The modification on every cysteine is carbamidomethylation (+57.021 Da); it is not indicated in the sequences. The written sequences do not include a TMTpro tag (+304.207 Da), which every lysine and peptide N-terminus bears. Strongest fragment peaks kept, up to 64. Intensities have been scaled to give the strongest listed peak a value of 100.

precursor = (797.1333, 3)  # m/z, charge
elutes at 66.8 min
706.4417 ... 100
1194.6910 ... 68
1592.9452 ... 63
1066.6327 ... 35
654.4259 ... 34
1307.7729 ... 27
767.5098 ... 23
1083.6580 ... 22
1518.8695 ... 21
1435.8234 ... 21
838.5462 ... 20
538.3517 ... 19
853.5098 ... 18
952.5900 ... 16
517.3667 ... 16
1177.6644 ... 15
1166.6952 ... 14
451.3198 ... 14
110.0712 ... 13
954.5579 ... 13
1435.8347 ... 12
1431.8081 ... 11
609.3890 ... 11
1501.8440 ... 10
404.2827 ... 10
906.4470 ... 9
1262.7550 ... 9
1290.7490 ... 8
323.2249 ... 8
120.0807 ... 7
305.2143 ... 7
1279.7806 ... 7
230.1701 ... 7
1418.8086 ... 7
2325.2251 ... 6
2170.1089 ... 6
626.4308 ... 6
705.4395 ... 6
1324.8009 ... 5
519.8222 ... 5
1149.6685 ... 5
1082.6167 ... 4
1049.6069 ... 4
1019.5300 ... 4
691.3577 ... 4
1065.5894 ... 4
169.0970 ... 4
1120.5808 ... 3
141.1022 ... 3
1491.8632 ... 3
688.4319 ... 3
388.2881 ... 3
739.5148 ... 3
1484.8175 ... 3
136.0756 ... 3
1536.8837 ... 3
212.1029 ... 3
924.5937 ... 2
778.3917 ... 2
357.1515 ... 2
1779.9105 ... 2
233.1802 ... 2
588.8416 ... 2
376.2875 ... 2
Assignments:
451.3198,y1 +K
538.3517,y2 +S
609.3890,y3 +A
706.4417,y4 +P
853.5098,y5 +F
954.5579,y6 +T
1082.6167,y7 +Q
404.2827,b1 +V
517.3667,b2 +L
654.4259,b3 +H
767.5098,b4 +L
838.5462,b5 +A
952.5900,b6 +N
1066.6327,b7 +N
1194.6910,b8 +Q
1307.7729,b9 +L
1435.8347,b10 +Q
1536.8837,b11 +T
688.4319,y4-H2O
1065.5894,y7-NH3
1049.6069,b7-NH3
1177.6644,b8-NH3
588.8416,b8-H2O^2
1290.7490,b9-NH3
1418.8086,b10-NH3
1518.8695,b11-H2O
376.2875,a1
626.4308,a3
739.5148,a4
924.5937,a6
1166.6952,a8
1279.7806,a9
141.1022,PA-CO internal
169.0970,PA internal
357.1515,NNQ internal
110.0712,immonium H
120.0807,immonium F
305.2143,whole tag
Sequence: VLHLANNQLQTFPASK
Est. probability: 99%
Modifications: only the fixed ones
Molecular formula: C96[13C]14H179N25[15N]4O29
Theoretical neutral mass: 2388.3775 Da
Precursor mass error: +0.3 ppm
Bond coverage: 15 of 15
Protein: PH domain leucine-rich repeat-containing protein phosphatase 2 (Phlpp2, D4A254)
Position in protein: 684-699
Taxon: Rattus norvegicus
Order not shown by the fragments: none

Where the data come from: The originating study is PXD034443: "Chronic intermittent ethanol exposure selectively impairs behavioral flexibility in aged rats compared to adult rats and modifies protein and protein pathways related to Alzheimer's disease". The sample was prepared from Rattus norvegicus. Sample conditions: material: hippocampus; time: young adult (8 weeks old at start); tmt mix: ethanol gavage and water gavage rats; fraction: 20. Proteolysis was carried out with trypsin. The instrument was Q Exactive HF.